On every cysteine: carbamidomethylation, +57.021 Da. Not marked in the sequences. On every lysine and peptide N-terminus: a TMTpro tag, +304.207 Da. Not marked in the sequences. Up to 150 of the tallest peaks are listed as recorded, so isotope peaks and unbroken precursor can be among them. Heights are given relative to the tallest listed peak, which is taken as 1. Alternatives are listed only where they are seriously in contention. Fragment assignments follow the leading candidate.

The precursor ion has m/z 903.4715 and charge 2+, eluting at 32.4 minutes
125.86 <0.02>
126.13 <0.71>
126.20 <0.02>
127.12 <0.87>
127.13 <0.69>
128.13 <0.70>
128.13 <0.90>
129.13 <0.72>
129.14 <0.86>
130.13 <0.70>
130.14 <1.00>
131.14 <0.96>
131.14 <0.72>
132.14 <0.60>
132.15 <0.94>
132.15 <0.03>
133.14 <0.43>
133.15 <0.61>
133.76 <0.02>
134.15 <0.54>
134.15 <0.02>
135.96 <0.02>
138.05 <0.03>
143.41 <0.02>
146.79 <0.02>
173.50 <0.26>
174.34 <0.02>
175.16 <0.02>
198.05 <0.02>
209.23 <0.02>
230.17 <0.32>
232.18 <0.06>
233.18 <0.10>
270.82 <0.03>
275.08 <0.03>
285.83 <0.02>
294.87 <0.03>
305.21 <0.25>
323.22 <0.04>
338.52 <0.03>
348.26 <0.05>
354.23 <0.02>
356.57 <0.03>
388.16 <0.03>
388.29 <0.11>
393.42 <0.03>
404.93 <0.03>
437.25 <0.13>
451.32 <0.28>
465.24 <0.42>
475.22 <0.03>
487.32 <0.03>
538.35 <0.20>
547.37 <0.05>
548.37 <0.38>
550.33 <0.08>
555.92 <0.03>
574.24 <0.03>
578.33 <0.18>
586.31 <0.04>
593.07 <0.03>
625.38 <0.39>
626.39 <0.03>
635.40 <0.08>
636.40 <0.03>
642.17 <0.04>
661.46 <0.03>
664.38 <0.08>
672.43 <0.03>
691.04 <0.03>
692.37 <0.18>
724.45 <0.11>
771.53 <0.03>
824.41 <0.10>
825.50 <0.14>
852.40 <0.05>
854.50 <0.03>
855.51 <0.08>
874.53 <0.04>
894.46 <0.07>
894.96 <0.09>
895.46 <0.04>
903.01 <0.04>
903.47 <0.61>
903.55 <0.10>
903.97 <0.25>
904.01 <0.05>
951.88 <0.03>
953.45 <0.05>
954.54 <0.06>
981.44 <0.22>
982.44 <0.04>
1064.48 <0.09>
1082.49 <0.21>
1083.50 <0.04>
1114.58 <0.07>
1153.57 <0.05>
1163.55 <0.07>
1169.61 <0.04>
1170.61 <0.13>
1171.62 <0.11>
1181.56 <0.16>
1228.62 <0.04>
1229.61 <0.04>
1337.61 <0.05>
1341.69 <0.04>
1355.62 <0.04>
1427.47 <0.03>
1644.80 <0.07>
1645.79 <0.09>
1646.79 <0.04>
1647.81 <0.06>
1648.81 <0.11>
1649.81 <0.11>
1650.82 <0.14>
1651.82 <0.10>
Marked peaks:
- tag reporter, 126.13
- tag reporter, 127.12
- tag reporter, 127.13
- tag reporter, 128.13
- tag reporter, 128.13
- tag reporter, 129.13
- tag reporter, 129.14
- tag reporter, 130.13
- tag reporter, 130.14
- tag reporter, 131.14
- tag reporter, 131.14
- tag reporter, 132.14
- tag reporter, 132.15
- tag reporter, 132.15
- tag reporter, 133.14
- tag reporter, 133.15
- tag reporter, 134.15
- tag reporter, 134.15
- internal-NC, 275.08
- tag ion, 305.21
- internal-LNC, 388.16
- a1, 437.25
- y1, 451.32
- b1, 465.24
- y2, 538.35
- a2, 550.33
- b2, 578.33
- y3, 625.38
- y3 isotope, 626.39
- a3, 664.38
- b3, 692.37
- y4, 724.45
- a4, 824.41
- y5, 825.50
- b4, 852.40
- precursor-H2O 2+, 894.46
- precursor-NH3 2+, 894.96
- precursor-NH3 2+ isotope, 895.46
- precursor 2+, 903.47
- precursor 2+ isotope, 903.97
- a5, 953.45
- y6, 954.54
- b5, 981.44
- b5 isotope, 982.44
- b6-H2O, 1064.48
- b6, 1082.49
- b6 isotope, 1083.50
- y7, 1114.58
- a7, 1153.57
- b7-H2O, 1163.55
- b7, 1181.56
- y8, 1228.62
- y8 isotope, 1229.61
- b9-H2O, 1337.61
- y9, 1341.69
- b9, 1355.62
Candidates, best first:
1. CLNCETVSSK, probability 99%
Modifications: only the fixed ones; Chemical formula: C62[13C]14H130N16[15N]4O25S2; Error: -1.3 ppm; Share of listed intensity explained: 82%; Bonds covered: 9 of 9; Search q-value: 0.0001; Organism: Rattus norvegicus; Order taken from the database: none

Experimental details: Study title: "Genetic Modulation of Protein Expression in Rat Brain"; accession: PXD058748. The specimen is from Rattus norvegicus. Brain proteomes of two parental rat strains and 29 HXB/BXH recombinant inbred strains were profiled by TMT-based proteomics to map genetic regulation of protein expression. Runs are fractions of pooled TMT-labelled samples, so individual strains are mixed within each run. For digestion, trypsin was used. Instrument: Orbitrap Fusion; fragmentation: HCD.